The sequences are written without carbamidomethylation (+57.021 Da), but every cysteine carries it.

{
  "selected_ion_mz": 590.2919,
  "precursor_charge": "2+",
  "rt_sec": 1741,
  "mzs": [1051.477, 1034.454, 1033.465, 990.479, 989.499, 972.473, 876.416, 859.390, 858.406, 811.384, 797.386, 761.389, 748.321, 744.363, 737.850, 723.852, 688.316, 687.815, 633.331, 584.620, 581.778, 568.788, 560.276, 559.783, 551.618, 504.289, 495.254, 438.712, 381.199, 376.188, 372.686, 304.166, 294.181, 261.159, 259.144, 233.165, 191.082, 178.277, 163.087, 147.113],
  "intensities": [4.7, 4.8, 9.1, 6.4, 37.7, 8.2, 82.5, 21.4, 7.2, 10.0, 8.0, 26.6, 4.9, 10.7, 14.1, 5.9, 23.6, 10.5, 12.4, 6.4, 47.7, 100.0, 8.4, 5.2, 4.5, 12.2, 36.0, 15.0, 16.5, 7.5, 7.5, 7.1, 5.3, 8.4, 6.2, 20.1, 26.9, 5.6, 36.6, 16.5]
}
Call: (+43.01)-FLDQERSNK
Match confidence: 80%
Matched peaks: y1 = 147.113; a1 = 163.087; b1 = 191.082; y2 = 261.159; b2 = 304.166; y6-NH3++ = 372.686; y6++ = 381.199; y7++ = 438.712; y8++ = 495.254; y4 = 504.289; parent-NH3++ = 581.778; y5 = 633.331; y6-NH3 = 744.363; y6 = 761.389; y7-H2O = 858.406; y7-NH3 = 859.390; y7 = 876.416; y8-NH3 = 972.473; y8 = 989.499; b8 = 1033.465

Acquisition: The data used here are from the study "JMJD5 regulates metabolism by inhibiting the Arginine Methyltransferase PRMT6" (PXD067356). The study covers Homo sapiens and Mus musculus. Experimental condition: genotype: JMJD5 catalytically dead mutant. Protease: trypsin. The peptide ions were fragmented by HCD; the mass spectrometer was Orbitrap Fusion Lumos.